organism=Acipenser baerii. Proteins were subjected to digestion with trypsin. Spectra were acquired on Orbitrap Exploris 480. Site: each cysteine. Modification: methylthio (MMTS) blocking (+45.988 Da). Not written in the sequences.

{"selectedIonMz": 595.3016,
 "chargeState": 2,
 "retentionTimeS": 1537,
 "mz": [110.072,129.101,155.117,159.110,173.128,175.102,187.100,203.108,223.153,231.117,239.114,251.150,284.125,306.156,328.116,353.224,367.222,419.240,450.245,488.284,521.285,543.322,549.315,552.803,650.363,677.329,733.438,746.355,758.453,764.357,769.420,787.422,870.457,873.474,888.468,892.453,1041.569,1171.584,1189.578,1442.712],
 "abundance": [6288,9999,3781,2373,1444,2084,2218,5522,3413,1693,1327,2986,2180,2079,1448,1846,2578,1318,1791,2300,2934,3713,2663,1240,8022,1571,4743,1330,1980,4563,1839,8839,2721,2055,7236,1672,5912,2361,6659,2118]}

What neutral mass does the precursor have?
Subtract 1.00728 from the m/z and multiply the result by 2: 1188.589 Da.

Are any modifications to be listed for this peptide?
None to report.

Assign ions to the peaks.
{"y(4)": 450.245, "y(5) +V": 549.315, "y(6) +T": 650.363, "y(7) +H": 787.422, "y(8) +T": 888.468, "y(8)-H2O": 870.457, "b(3)-H2O": 284.125, "imm H": 110.072}

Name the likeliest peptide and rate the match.
DSVTHTVFGAR
Posterior probability: 99%
Alternatives: n/a